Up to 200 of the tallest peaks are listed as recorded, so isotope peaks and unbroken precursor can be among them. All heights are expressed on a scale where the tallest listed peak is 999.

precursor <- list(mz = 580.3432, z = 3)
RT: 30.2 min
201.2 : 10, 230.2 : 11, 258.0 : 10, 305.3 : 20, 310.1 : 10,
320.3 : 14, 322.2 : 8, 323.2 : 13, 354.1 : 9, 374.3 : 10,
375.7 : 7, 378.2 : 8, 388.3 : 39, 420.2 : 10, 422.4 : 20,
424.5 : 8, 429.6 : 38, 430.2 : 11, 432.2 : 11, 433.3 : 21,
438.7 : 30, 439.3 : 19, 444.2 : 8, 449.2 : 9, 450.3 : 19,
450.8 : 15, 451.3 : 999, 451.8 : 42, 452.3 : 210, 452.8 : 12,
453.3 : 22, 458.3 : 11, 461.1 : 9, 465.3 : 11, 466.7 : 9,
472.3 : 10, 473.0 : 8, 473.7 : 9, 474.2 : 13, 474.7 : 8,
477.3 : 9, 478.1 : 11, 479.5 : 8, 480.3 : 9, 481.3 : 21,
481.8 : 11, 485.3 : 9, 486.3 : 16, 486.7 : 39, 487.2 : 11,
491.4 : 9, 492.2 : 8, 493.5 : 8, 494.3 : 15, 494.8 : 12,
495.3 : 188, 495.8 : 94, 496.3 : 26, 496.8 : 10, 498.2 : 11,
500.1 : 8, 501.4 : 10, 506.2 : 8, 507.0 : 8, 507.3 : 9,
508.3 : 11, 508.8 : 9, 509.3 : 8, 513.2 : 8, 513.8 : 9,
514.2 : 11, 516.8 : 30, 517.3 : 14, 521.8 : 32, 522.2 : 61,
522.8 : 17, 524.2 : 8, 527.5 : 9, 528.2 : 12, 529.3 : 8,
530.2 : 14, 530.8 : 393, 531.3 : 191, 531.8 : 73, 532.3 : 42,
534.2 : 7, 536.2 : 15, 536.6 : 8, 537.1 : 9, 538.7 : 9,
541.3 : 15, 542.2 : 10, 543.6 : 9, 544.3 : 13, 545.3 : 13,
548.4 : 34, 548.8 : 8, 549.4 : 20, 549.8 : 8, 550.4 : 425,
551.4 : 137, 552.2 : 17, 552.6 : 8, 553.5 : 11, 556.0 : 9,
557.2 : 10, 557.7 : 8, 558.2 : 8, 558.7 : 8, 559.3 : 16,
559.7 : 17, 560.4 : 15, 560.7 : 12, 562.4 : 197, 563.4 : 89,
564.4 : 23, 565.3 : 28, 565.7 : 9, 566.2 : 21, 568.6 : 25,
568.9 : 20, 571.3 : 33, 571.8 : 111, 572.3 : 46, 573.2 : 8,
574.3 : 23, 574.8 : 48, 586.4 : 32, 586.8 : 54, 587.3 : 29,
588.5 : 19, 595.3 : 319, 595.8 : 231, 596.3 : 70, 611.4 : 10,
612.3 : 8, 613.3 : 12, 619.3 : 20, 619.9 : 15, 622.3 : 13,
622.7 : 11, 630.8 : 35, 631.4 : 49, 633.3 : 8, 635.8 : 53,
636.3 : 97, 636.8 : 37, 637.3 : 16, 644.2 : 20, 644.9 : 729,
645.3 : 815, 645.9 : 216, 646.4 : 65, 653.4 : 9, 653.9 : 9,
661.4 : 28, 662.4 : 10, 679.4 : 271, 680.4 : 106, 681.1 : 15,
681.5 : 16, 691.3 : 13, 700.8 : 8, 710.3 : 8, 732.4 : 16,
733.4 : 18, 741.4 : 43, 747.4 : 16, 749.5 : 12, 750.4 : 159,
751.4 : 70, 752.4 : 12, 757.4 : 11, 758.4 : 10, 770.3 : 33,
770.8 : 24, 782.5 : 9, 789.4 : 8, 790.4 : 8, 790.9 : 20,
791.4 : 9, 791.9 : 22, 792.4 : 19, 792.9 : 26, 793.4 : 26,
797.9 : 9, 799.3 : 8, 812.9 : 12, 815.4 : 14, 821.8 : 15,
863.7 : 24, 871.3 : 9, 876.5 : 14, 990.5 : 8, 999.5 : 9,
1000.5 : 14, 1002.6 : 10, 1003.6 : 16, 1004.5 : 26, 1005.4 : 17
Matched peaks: 433.3 (y_1-H2O); 438.7 (b_5²⁺); 451.3 (y_1); 495.3 (b_6²⁺); 530.8 (b_7²⁺); 550.4 (y_2); 551.4 (y_2 M+1); 595.3 (b_8²⁺); 619.3 (b_3); 636.3 (b_9-H2O²⁺ or b_9-NH3²⁺); 645.3 (b_9²⁺); 679.4 (y_3); 680.4 (y_3 M+1); 750.4 (y_4); 751.4 (y_4 M+1); 863.7 (y_5)
Ranked matches:
- K[+304.2071]GEQELAEVK[+304.2071] - more likely than not, 75%
- [+304.2071]-KGEQELAEVK[+304.2071] - less likely, 20%
These differ only in where the modification sits.
Observed mass: 1738.008 Da

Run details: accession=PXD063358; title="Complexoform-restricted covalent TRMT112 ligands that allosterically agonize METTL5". Species of origin: Homo sapiens. Recorded for this sample: strain: Ramos; material: cells; extract: streptavidin enrichment of probe-labelled proteins (protein-directed ABPP); method: TMT multiplex, MS3, Orbitrap; multiplexed conditions: DMSO or competitors FWG-1A, FWG-1B, FWG-2A, FWG-2B (50 µM, 3 h) followed by alkyne probes FWG-3A, FWG-3B, FWG-4A, FWG-4B (10 µM, 1 h); fraction: 05. The proteins had been digested by trypsin. The experiment used CID for fragmentation. MS2 resolution: low (0.5 m/z tolerance).